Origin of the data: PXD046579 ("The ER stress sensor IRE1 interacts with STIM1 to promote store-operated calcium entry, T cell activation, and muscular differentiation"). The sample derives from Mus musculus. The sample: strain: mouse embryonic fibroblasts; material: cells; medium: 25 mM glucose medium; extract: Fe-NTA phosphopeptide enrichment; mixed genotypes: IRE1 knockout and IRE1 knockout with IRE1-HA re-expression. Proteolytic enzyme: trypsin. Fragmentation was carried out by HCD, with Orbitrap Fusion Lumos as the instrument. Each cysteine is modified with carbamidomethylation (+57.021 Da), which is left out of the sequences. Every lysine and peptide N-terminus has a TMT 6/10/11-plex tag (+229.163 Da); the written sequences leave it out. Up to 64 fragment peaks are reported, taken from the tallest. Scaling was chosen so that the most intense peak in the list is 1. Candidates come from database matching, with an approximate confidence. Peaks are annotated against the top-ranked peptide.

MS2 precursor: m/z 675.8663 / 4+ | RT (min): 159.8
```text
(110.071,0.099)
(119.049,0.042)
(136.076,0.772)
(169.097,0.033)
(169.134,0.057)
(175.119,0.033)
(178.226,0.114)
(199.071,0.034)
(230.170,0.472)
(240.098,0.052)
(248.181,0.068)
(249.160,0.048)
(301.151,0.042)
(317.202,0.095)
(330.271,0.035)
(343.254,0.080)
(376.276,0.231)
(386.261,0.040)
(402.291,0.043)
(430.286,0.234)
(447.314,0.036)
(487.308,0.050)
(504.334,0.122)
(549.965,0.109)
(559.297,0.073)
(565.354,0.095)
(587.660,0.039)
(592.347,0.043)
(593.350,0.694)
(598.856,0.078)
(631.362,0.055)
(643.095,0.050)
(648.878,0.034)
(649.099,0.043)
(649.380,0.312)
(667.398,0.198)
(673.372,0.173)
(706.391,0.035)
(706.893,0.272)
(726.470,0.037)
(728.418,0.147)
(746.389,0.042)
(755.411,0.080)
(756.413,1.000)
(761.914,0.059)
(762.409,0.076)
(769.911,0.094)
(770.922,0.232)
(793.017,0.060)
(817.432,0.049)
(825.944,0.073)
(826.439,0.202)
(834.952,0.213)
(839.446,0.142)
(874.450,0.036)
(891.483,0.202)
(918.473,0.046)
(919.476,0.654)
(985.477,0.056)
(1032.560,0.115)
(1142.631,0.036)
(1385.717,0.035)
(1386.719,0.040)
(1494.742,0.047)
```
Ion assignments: 756.413 b4, 136.076 immonium Y, 593.350 b3, 919.476 b5, 230.170 tag ion, 649.380 y7 2+, 706.893 y8 2+, 430.286 b2, 770.922 y9 2+, 376.276 y1, 834.952 y10 2+, 891.483 a5, 826.439 y10-NH3 2+, 667.398 y3, 728.418 a4, 839.446 y5, 504.334 y2, 1032.560 b6, 565.354 a3, 317.202 b1, 598.856 y6 2+, 762.409 y9-NH3 2+, 825.944 y10-H2O 2+, 761.914 y9-H2O 2+, 631.362 int(DTKG), 487.308 y2-NH3, 402.291 a2
Peptide: SLYYYIQQDTKGDYQK
P(correct): 99%
Chemical formula: C116[13C]12H193N24[15N]3O36 | Calculated monoisotopic mass: 2699.4415 Da | Precursor mass error: -2.0 ppm | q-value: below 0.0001 | Precursor neutral mass: 2699.436 Da